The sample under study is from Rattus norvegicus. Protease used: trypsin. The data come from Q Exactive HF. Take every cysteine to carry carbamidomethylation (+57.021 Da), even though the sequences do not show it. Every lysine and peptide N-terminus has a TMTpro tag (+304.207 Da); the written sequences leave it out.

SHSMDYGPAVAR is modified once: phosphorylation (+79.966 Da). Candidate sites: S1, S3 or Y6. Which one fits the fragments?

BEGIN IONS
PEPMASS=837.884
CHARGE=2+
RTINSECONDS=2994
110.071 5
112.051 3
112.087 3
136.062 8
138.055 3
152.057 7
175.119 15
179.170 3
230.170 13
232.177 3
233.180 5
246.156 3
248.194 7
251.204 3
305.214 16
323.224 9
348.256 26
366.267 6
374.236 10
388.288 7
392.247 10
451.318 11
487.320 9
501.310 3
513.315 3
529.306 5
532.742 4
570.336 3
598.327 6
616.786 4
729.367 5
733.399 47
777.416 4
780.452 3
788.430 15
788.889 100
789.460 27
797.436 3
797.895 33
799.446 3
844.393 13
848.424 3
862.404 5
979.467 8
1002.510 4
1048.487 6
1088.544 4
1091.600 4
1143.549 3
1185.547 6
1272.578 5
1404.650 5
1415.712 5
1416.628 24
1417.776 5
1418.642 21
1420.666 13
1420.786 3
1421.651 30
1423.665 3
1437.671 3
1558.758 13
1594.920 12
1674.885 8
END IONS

S3 accounts for b1 at 392.247 and b2 at 529.306, which S1 cannot do. The observation of y7 at 733.399, y8 at 848.424 and y9 at 979.467 is consistent with S3 and inconsistent with Y6. The answer is S3, corresponding to SHS[Phospho]MDYGPAVAR.

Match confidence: almost certain, 99%
Annotation: [(175.12, "y1"), (246.16, "y2"), (513.32, "y5"), (570.34, "y6"), (733.40, "y7"), (848.42, "y8"), (979.47, "y9"), (392.25, "b1"), (529.31, "b2"), (1048.49, "y10-H3PO4"), (1185.55, "y11-H3PO4"), (598.33, "b3-H3PO4"), (729.37, "b4-H3PO4"), (844.39, "b5-H3PO4"), (532.74, "b7-H3PO4 2+"), (616.79, "b9-H3PO4 2+"), (501.31, "a2"), (110.07, "immonium H"), (112.09, "immonium R-NH3"), (305.21, "whole tag")]